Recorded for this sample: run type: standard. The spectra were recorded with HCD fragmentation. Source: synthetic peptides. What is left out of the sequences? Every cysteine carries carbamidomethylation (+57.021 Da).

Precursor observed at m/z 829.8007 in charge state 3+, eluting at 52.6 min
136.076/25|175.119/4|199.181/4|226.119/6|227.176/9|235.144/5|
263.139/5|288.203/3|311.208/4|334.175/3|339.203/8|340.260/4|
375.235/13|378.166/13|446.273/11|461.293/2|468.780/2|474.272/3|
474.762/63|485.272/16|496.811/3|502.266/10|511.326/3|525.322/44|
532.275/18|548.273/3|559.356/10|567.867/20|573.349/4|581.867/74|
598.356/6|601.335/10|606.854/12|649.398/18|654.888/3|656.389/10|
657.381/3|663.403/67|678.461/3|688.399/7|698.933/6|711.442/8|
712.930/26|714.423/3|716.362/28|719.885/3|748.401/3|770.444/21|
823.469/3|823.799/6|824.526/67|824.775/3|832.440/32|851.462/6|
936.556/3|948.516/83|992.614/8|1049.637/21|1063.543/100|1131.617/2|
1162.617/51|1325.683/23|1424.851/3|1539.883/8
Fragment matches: 175.119 y1, 288.203 y2, 375.235 y3, 446.273 y4, 559.356 y5, 688.399 y6, 851.462 y7, 948.516 y8, 474.762 y8^2, 1063.543 y9, 532.275 y9^2, 1162.617 y10, 1325.683 y11, 719.885 y12^2, 748.401 y13^2, 832.440 y15^2, 227.176 b2, 340.260 b3, 711.442 b6, 824.526 b7, 461.293 b8^2, 992.614 b9, 496.811 b9^2, 1049.637 b10, 525.322 b10^2, 581.867 b11^2, 1424.851 b13, 712.930 b13^2, 1539.883 b14, 770.444 b14^2, 573.349 b11-NH3^2, 654.888 b12-NH3^2, 199.181 a2, 823.799 precursor-H2O^3, 226.119 internal PAG, 235.144 internal YV-CO, 263.139 internal YV, 334.175 internal GLY, 339.203 internal IPAG, 378.166 internal YVD, 485.272 internal IKQD, 502.266 internal PAGLY, 601.335 internal PAGLYV, 136.076 Imm-Y
Sequence: LLIKQDIPAGLYVDPYELASLR (0.99)
Molecular formula: C116H187N27O33
Intensity explained: 81%
Cleavages seen: 18 of 21
Observed mass: 2486.380 Da
Stretches of unproven order: K4-D6